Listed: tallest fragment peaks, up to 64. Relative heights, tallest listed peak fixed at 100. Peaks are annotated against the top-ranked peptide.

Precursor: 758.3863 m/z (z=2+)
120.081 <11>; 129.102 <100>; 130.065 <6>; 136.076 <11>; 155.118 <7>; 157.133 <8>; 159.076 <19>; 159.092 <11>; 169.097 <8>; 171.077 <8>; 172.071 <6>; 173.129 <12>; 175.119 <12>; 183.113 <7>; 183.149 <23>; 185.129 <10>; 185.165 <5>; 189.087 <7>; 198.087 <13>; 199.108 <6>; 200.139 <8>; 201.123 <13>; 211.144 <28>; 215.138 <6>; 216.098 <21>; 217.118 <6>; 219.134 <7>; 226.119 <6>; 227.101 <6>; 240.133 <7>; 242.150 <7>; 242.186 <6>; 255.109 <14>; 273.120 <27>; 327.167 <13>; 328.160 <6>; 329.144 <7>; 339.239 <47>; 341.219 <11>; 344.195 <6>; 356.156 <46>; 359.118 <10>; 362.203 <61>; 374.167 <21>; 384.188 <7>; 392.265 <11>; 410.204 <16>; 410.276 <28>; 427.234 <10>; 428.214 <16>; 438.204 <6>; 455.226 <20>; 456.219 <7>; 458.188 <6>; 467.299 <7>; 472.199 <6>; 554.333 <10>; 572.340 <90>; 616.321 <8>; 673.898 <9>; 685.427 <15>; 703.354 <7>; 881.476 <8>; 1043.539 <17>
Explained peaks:
* 362.203 = y4
* 572.340 = y6 +PI
* 685.427 = y7 +I
* 1043.539 = y11
* 159.076 = b2 +TG
* 273.120 = b3 +N
* 374.167 = b4 +T
* 216.098 = y3-H2O
* 344.195 = y4-H2O
* 554.333 = y6-H2O
* 255.109 = b3-H2O
* 356.156 = b4-H2O
* 455.226 = b5-H2O
* 339.239 = int. PIK
* 359.118 = int. GDAD
* 410.276 = int. PIKA
* 467.299 = int. PIKAG
Candidate: TGNTVGDADIPIKAGS [0.90]
Mods: none
Explained intensity: 47%
Cleavages seen: 7 of 15
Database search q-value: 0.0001

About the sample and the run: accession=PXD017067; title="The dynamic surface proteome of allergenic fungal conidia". Live conidia washed in ammonium bicarbonate, shaved with trypsin for 5 min, filtered and dried; secreted proteins purified by C4 SPE and digested. Nano-RSLC C18 reversed-phase, Q Exactive Plus/HF, positive mode, Top10 DDA with HCD. Recorded for this sample: organism: Alternaria alternata; material: resting conidia. The proteins underwent trypsin digestion.